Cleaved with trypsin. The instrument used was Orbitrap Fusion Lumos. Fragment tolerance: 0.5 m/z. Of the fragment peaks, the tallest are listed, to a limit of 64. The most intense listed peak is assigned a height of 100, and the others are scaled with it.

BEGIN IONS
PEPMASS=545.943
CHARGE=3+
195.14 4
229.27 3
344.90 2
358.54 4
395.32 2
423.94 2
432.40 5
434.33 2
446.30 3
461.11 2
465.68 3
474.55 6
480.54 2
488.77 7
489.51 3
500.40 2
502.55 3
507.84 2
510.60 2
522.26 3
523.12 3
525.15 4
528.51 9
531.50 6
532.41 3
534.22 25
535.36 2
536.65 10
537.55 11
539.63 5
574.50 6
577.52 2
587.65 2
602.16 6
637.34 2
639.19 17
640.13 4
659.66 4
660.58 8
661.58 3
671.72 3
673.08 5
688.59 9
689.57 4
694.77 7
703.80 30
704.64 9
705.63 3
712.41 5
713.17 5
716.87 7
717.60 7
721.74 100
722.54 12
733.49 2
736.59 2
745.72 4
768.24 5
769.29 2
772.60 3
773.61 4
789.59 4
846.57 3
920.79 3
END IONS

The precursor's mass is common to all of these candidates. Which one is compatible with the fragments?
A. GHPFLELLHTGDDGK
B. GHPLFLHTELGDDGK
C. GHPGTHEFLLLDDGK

C: GHPGTHEFLLLDDGK.

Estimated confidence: very strong
Annotation: 434.33 y4, 721.74 y13++, 195.14 b2